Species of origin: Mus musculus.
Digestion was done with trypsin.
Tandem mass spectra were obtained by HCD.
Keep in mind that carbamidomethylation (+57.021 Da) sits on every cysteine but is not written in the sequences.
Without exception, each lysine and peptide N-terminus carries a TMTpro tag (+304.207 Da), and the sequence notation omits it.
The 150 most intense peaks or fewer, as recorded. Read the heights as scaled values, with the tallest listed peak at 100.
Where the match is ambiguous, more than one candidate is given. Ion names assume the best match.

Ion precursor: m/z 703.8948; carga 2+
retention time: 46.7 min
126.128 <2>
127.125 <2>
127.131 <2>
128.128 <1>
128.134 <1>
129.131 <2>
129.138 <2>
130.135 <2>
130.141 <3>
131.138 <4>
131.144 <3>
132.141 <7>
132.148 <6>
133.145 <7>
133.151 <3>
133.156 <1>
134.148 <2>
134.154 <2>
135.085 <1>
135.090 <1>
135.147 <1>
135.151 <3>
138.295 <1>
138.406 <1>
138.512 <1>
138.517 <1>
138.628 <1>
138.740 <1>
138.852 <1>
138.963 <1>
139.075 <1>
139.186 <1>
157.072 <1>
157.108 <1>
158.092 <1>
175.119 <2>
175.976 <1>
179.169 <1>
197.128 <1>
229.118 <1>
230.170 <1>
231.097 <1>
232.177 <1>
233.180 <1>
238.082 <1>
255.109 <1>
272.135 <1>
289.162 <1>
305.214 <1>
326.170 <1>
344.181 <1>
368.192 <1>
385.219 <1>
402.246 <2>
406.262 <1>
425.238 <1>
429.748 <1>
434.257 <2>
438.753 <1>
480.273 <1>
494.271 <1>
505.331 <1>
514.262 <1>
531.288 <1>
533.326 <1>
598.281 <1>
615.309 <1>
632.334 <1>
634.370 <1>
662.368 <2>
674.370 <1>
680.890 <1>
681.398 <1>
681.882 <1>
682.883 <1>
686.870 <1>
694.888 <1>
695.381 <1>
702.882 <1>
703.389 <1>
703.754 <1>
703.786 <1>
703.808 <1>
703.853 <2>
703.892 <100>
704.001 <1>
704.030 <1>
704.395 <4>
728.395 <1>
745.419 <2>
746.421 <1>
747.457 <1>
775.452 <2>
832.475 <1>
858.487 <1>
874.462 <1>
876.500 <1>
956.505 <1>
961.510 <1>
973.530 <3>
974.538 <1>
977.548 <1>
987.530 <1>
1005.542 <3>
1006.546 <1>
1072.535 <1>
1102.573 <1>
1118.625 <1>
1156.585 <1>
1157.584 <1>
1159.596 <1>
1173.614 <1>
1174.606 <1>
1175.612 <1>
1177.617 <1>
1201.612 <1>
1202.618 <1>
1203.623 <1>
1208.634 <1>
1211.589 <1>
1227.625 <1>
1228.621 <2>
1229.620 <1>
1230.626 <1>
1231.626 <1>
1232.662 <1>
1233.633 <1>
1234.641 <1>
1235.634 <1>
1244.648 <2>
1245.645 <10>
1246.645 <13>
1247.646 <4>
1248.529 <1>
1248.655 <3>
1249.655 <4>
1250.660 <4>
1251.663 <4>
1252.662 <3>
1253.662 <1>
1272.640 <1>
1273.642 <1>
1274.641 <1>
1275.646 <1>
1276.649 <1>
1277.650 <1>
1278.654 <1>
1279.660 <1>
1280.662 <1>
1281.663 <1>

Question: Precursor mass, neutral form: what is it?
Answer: It comes to 1405.775 Da, via (m/z − 1.00728) × 2.

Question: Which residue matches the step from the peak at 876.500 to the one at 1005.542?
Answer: The gap comes to 129.042. The residue that fits is glutamate (E), residue mass 129.043.

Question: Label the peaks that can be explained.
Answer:
175.119: y1 +R
289.162: y2 +N
402.246: y3 +I
531.288: y4 +E
632.334: y5 +T
745.419: y6 +L
874.462: y7 +E
973.530: y8 +V
434.257: b1 +E
533.326: b2 +V
662.368: b3 +E
775.452: b4 +L
876.500: b5 +T
1005.542: b6 +E
1118.625: b7 +I
1232.662: b8 +N
157.108: y1-H2O
158.092: y1-NH3
272.135: y2-NH3
385.219: y3-NH3
514.262: y4-NH3
615.309: y5-NH3
728.395: y6-NH3
956.505: y8-NH3
858.487: b5-H2O
987.530: b6-H2O
406.262: a1
505.331: a2
634.370: a3
747.457: a4
977.548: a6
694.888: parent-H2O++
695.381: parent-NH3++
703.892: parent++
326.170: int. ELT-H2O
344.181: int. ELT
305.214: intact tag
126.128: reporter
127.125: reporter
127.131: reporter
128.128: reporter
128.134: reporter
129.131: reporter
129.138: reporter
130.135: reporter
130.141: reporter
131.138: reporter
131.144: reporter
132.141: reporter
132.148: reporter
133.145: reporter
133.151: reporter
133.156: reporter
134.148: reporter
134.154: reporter
135.147: reporter
135.151: reporter
704.395: parent++ isotope
746.421: y6 isotope
974.538: y8 isotope
1006.546: b6 isotope

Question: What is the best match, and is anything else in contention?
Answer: {"EVELTEINR": "confident"}

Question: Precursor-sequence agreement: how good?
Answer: A theoretical m/z of 703.8942 puts the error at +0.9 ppm.

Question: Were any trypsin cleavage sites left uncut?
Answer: None were missed.

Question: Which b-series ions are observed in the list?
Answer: b1, b2, b3, b4, b5, b6, b7 and b8.